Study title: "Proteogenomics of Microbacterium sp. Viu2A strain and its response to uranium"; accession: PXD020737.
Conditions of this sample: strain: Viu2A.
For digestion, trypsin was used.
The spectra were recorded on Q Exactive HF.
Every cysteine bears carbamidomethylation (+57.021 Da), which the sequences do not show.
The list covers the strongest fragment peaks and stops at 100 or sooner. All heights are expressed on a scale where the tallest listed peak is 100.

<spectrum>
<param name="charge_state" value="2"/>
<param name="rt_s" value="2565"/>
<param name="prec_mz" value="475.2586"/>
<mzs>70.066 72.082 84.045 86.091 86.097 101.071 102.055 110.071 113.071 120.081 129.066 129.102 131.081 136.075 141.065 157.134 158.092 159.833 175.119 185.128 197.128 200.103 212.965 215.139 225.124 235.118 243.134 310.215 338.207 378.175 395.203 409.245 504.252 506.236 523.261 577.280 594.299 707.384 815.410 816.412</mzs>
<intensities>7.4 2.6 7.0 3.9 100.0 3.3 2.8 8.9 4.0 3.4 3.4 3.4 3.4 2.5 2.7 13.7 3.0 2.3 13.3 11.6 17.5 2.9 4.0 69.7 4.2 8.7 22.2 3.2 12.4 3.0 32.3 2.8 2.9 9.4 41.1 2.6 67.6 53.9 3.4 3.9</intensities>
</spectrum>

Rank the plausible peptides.
ELLAQGYR
How sure: very high

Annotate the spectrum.
175.119 y1; 395.203 y3; 523.261 y4; 594.299 y5; 707.384 y6; 243.134 b2; 158.092 y1-NH3; 378.175 y3-NH3; 506.236 y4-NH3; 225.124 b2-H2O; 338.207 b3-H2O; 409.245 b4-H2O; 102.055 a1; 215.139 a2; 157.134 internal LA-CO; 185.128 internal LA; 200.103 internal AQ; 84.045 imm(E-H2O); 86.097 imm(L/I); 101.071 imm(Q); 136.075 imm(Y)

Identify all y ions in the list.
y1, y3, y4, y5 and y6.

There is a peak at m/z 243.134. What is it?
Ion: b2. m/z: 243.134. Corresponds to the first 2 residues (EL), charge 1+.

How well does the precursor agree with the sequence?
A theoretical m/z of 475.2587 puts the error at -0.2 ppm.